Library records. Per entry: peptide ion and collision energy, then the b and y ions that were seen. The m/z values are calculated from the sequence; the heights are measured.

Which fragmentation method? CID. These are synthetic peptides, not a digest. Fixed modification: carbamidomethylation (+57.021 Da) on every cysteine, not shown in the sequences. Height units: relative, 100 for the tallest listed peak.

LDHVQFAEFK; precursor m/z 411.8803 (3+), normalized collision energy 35
-----
147.113 (5) <y1>
183.592 (2) <b3^2>
212.116 (1) <y3^2>
229.118 (3) <b2>
233.126 (3) <b4^2>
247.634 (12) <y4^2>
294.181 (90) <y2>
297.156 (44) <b5^2>
321.168 (21) <y5^2>
366.177 (18) <b3>
370.690 (21) <b6^2>
385.198 (7) <y6^2>
406.208 (26) <b7^2>
423.224 (37) <y3>
434.732 (7) <y7^2>
465.246 (11) <b4>
470.730 (35) <b8^2>
494.261 (100) <y4>
503.261 (11) <y8^2>
544.264 (2) <b9^2>
560.775 (87) <y9^2>
593.304 (37) <b5>
641.329 (97) <y5>
740.373 (12) <b6>
769.388 (2) <y6>
811.410 (5) <b7>
868.456 (2) <y7>
940.452 (2) <b8>
-----

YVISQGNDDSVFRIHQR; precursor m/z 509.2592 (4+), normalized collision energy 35
-----
152.092 (1) <y2^2>
175.119 (1) <y1>
185.112 (1) <y4^3>
220.622 (1) <y3^2>
237.145 (1) <y5^3>
263.139 (11) <b2>
277.164 (1) <y4^2>
286.168 (1) <y6^3>
303.178 (1) <y2>
319.191 (1) <y7^3>
348.202 (1) <y8^3>
355.214 (1) <y5^2>
376.223 (2) <b3>
386.544 (1) <y9^3>
424.886 (1) <y10^3>
428.749 (3) <y6^2>
463.255 (2) <b4>
478.283 (2) <y7^2>
481.908 (3) <y12^3>
521.799 (3) <y8^2>
524.594 (5) <y13^3>
553.605 (17) <y14^3>
577.953 (1) <b15^3>
579.312 (3) <y9^2>
591.299 (100) <y15^3>
591.314 (100) <b5>
620.639 (1) <b16^3>
624.322 (2) <y16^3>
636.826 (5) <y10^2>
648.335 (1) <b6>
693.847 (2) <y11^2>
709.422 (1) <y5>
722.358 (7) <y12^2>
741.355 (1) <b13^2>
762.378 (1) <b7>
786.387 (3) <y13^2>
829.903 (3) <y14^2>
856.490 (1) <y6>
877.405 (1) <b8>
886.445 (1) <y15^2>
930.455 (1) <b16^2>
992.432 (1) <b9>
1042.590 (1) <y8>
1079.464 (1) <b10>
-----

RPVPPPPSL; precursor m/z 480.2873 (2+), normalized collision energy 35
-----
219.134 (1) <y2>
225.645 (9) <b4^2>
254.161 (50) <b2>
274.171 (30) <b5^2>
316.187 (8) <y3>
322.698 (48) <b6^2>
353.230 (100) <b3>
371.224 (23) <b7^2>
413.239 (10) <y4>
414.740 (53) <b8^2>
450.282 (8) <b4>
510.292 (8) <y5>
547.335 (10) <b5>
607.345 (74) <y6>
644.388 (8) <b6>
706.413 (33) <y7>
741.441 (1) <b7>
803.466 (1) <y8>
828.473 (12) <b8>
-----

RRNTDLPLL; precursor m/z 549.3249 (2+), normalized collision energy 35
-----
245.186 (10) <y2>
264.654 (3) <b4^2>
313.210 (12) <b2>
322.167 (88) <b5^2>
342.239 (30) <y3>
378.709 (19) <b6^2>
427.236 (25) <b7^2>
427.252 (25) <b3>
455.323 (100) <y4>
471.274 (3) <y8^2>
483.778 (81) <b8^2>
528.300 (23) <b4>
570.350 (1) <y5>
643.327 (72) <b5>
671.397 (4) <y6>
756.411 (9) <b6>
785.440 (2) <y7>
853.464 (6) <b7>
941.541 (1) <y8>
966.548 (2) <b8>
-----

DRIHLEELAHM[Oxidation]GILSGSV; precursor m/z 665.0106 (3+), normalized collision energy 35
-----
193.113 (1) <b3^2>
205.118 (3) <y2>
262.140 (2) <y3>
272.135 (1) <b2>
318.185 (1) <b5^2>
349.172 (4) <y4>
382.706 (1) <b6^2>
385.219 (1) <b3>
447.227 (3) <b7^2>
462.256 (8) <y5>
494.250 (1) <y10^2>
503.769 (4) <b8^2>
522.278 (2) <b4>
539.288 (6) <b9^2>
575.340 (2) <y6>
607.817 (6) <b10^2>
615.313 (8) <y12^2>
632.361 (7) <y7>
635.362 (2) <b5>
679.835 (1) <y13^2>
681.335 (3) <b11^2>
709.846 (3) <b12^2>
736.377 (1) <y14^2>
764.405 (1) <b6>
766.388 (59) <b13^2>
779.397 (1) <y8>
822.930 (100) <b14^2>
861.448 (1) <y16^2>
866.446 (42) <b15^2>
893.448 (2) <b7>
894.957 (39) <b16^2>
916.456 (2) <y9>
938.473 (35) <b17^2>
939.499 (8) <y17^2>
987.493 (2) <y10>
1006.532 (1) <b8>
1077.569 (1) <b9>
1100.577 (1) <y11>
1214.628 (1) <b10>
1229.620 (1) <y12>
1358.662 (1) <y13>
1361.663 (1) <b11>
-----

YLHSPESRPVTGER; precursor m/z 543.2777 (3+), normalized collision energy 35
-----
175.119 (1) <y1>
181.095 (1) <y3^2>
251.126 (1) <b4^2>
277.155 (2) <b2>
281.153 (1) <y5^2>
304.162 (1) <y2>
329.680 (1) <y6^2>
361.183 (1) <y3>
407.690 (1) <b7^2>
407.730 (1) <y7^2>
414.214 (9) <b3>
451.246 (100) <y8^2>
462.231 (1) <y4>
485.741 (3) <b8^2>
501.246 (4) <b4>
515.767 (1) <y9^2>
534.267 (6) <b9^2>
561.299 (1) <y5>
564.294 (17) <y10^2>
583.801 (1) <b10^2>
607.810 (43) <y11^2>
634.325 (1) <b11^2>
658.352 (3) <y6>
676.339 (40) <y12^2>
727.341 (8) <b6>
727.357 (8) <b13^2>
732.881 (1) <y13^2>
814.373 (1) <b7>
814.453 (1) <y7>
901.485 (1) <y8>
970.474 (1) <b8>
1067.527 (1) <b9>
1127.580 (1) <y10>
1166.595 (1) <b10>
-----

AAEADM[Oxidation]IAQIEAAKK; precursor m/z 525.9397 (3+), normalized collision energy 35
-----
143.081 (1) <b2>
272.124 (3) <b3>
273.666 (1) <y5^2>
275.208 (1) <y2>
330.208 (1) <y6^2>
343.161 (2) <b4>
346.245 (1) <y3>
394.237 (1) <y7^2>
417.282 (1) <y4>
429.756 (1) <y8^2>
458.188 (1) <b5>
486.298 (1) <y9^2>
546.325 (1) <y5>
559.816 (4) <y10^2>
605.224 (1) <b6>
617.329 (14) <y11^2>
652.848 (61) <y12^2>
659.409 (1) <y6>
715.353 (1) <b14^2>
717.369 (100) <y13^2>
718.308 (90) <b7>
752.887 (12) <y14^2>
787.467 (1) <y7>
789.345 (1) <b8>
858.504 (1) <y8>
917.403 (1) <b9>
971.588 (1) <y9>
1030.487 (1) <b10>
1159.530 (1) <b11>
1230.567 (1) <b12>
1301.604 (1) <b13>
-----

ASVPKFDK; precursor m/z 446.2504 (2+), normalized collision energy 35
-----
147.113 (3) <y1>
159.076 (4) <b2>
242.150 (1) <b5^2>
258.145 (2) <b3>
262.140 (1) <y2>
269.155 (1) <y4^2>
315.684 (1) <b6^2>
317.682 (8) <y5^2>
355.198 (1) <b4>
367.216 (25) <y6^2>
373.198 (1) <b7^2>
409.208 (3) <y3>
410.732 (7) <y7^2>
483.293 (1) <b5>
537.303 (2) <y4>
630.361 (1) <b6>
634.356 (100) <y5>
733.424 (8) <y6>
745.388 (11) <b7>
820.456 (2) <y7>
-----

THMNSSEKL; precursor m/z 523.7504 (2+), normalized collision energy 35
-----
239.114 (66) <b2>
260.197 (16) <y2>
282.155 (1) <y5^2>
286.118 (1) <b5^2>
339.177 (1) <y6^2>
370.154 (25) <b3>
389.239 (8) <y3>
394.156 (1) <b7^2>
404.697 (1) <y7^2>
458.203 (62) <b8^2>
473.227 (57) <y8^2>
476.271 (8) <y4>
484.197 (14) <b4>
563.304 (9) <y5>
571.229 (6) <b5>
658.261 (8) <b6>
677.346 (32) <y6>
787.304 (57) <b7>
808.387 (100) <y7>
915.399 (14) <b8>
-----

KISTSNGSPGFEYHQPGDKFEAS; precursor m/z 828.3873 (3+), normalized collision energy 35
-----
242.186 (1) <b2>
306.130 (1) <y3>
316.174 (1) <b6^2>
329.218 (2) <b3>
344.685 (1) <b7^2>
377.174 (1) <y7^2>
388.201 (1) <b8^2>
425.701 (1) <y8^2>
430.266 (3) <b4>
453.198 (2) <y4>
465.238 (1) <b10^2>
517.298 (3) <b5>
538.772 (1) <b11^2>
558.259 (7) <y10^2>
581.293 (12) <y5>
603.293 (4) <b12^2>
631.341 (8) <b6>
639.791 (6) <y11^2>
688.362 (5) <b7>
696.320 (3) <y6>
704.312 (3) <y12^2>
753.341 (30) <y7>
753.355 (30) <b14^2>
775.394 (100) <b8>
806.357 (3) <y14^2>
817.384 (56) <b15^2>
850.394 (64) <y8>
854.884 (19) <y15^2>
865.910 (3) <b16^2>
872.447 (1) <b9>
894.421 (4) <b17^2>
898.400 (8) <y16^2>
926.910 (7) <y17^2>
929.469 (5) <b10>
951.935 (36) <b18^2>
978.453 (5) <y9>
983.932 (4) <y18^2>
1015.982 (8) <b19^2>
1027.448 (11) <y19^2>
1076.537 (5) <b11>
1077.972 (4) <y20^2>
1089.516 (8) <b20^2>
1115.512 (6) <y10>
1121.488 (35) <y21^2>
1154.037 (1) <b21^2>
1178.030 (10) <y22^2>
1189.556 (2) <b22^2>
1205.580 (13) <b12>
1278.575 (3) <y11>
1368.643 (11) <b13>
1407.618 (2) <y12>
1505.702 (4) <b14>
1633.760 (1) <b15>
1708.760 (3) <y15>
1795.792 (1) <y16>
-----

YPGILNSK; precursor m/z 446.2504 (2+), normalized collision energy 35
-----
147.113 (1) <y1>
231.140 (1) <y4^2>
234.145 (2) <y2>
261.123 (9) <b2>
316.192 (1) <y6^2>
318.145 (2) <b3>
348.188 (2) <y3>
364.719 (100) <y7^2>
431.229 (6) <b4>
461.272 (14) <y4>
544.313 (1) <b5>
574.356 (3) <y5>
631.377 (46) <y6>
658.356 (1) <b6>
728.430 (18) <y7>
745.388 (1) <b7>
-----

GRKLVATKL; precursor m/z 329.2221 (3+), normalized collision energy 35
-----
130.602 (1) <y2^2>
132.102 (13) <y1>
181.126 (1) <y3^2>
214.130 (25) <b2>
216.644 (2) <y4^2>
228.158 (31) <b4^2>
260.197 (10) <y2>
266.179 (16) <y5^2>
277.692 (51) <b5^2>
313.211 (10) <b6^2>
322.721 (2) <y6^2>
342.225 (33) <b3>
361.245 (17) <y3>
363.735 (6) <b7^2>
386.768 (2) <y7^2>
427.782 (85) <b8^2>
432.282 (100) <y4>
455.309 (18) <b4>
531.350 (20) <y5>
554.377 (3) <b5>
625.414 (4) <b6>
644.434 (1) <y6>
726.462 (2) <b7>
-----

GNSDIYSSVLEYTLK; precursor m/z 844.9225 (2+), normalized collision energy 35
-----
259.104 (1) <b3>
260.197 (1) <y2>
361.245 (10) <y3>
374.131 (5) <b4>
433.255 (1) <y7^2>
487.215 (21) <b5>
520.287 (1) <y9^2>
524.308 (27) <y4>
601.819 (1) <y10^2>
650.278 (13) <b6>
653.350 (26) <y5>
737.310 (8) <b7>
759.390 (3) <y13^2>
766.435 (37) <y6>
816.412 (11) <y14^2>
824.342 (5) <b8>
865.503 (17) <y7>
923.411 (8) <b9>
952.535 (29) <y8>
1036.495 (9) <b10>
1039.567 (62) <y9>
1165.537 (15) <b11>
1202.630 (100) <y10>
1315.714 (11) <y11>
1328.600 (11) <b12>
1429.648 (4) <b13>
1430.741 (7) <y12>
1517.773 (2) <y13>
1542.732 (3) <b14>
-----

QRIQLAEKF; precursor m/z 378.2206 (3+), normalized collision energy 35
-----
147.594 (1) <y2^2>
166.086 (19) <y1>
199.629 (4) <b3^2>
212.116 (1) <y3^2>
247.634 (14) <y4^2>
263.658 (48) <b4^2>
285.167 (7) <b2>
294.181 (7) <y2>
304.176 (19) <y5^2>
320.200 (36) <b5^2>
355.719 (22) <b6^2>
398.251 (14) <b3>
423.224 (41) <y3>
424.747 (18) <y7^2>
494.261 (100) <y4>
502.798 (7) <y8^2>
526.310 (30) <b4>
607.345 (46) <y5>
639.394 (4) <b5>
710.431 (1) <b6>
735.404 (1) <y6>
839.473 (2) <b7>
848.488 (1) <y7>
-----